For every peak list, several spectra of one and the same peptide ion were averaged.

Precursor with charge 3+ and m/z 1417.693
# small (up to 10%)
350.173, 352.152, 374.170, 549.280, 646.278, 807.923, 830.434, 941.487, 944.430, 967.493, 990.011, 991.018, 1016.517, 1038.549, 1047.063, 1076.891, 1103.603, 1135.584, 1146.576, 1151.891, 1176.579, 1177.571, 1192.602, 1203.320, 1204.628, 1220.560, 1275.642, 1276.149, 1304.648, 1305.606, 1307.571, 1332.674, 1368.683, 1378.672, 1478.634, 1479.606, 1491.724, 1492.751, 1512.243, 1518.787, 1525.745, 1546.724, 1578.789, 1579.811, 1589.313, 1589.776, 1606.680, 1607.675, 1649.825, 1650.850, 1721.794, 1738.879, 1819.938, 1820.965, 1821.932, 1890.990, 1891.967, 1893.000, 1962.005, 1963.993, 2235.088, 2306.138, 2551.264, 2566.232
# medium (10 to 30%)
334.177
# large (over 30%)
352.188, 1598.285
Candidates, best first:
* E[-18.0106]QNASTSTVRTAGSSGANPFAC[+57.0215]IAAGIASLWGPAHGGANEAALK	fairly high, 90%
Modified residues: cyclisation to pyroglutamate on E1 and carbamidomethylation on C22
Molecular formula: C181H284N56O61S
Explained intensity: 39%
Bonds covered: 17 of 43
Protein's organism: Escherichia coli
Residues whose order the peaks leave open: E1-R10, T11-A12, G13-A17, P19-F20, C22-I23, G26-I27, S29-L30, G36-K44
Peak annotations: [(374.170, "internal NAST"), (830.434, "y9"), (967.493, "y10"), (1038.549, "y11"), (1135.584, "y12"), (1192.602, "y13"), (1275.642, "y26²⁺"), (1276.149, "y26²⁺+i"), (1332.674, "y27²⁺"), (1378.672, "y14"), (1512.243, "y32²⁺"), (1578.789, "y16"), (1579.811, "y16+i"), (1589.313, "y34-H2O²⁺"), (1589.776, "y34-NH3²⁺"), (1598.285, "y34²⁺"), (1649.825, "y17"), (1650.850, "y17+i"), (1819.938, "y19"), (1820.965, "y19+i"), (1890.990, "y20"), (1891.967, "y20+i"), (1893.000, "y20+2i"), (1962.005, "y21"), (2235.088, "y23"), (2306.138, "y24")]

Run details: The material is from Escherichia coli. Fragmentation technique: HCD.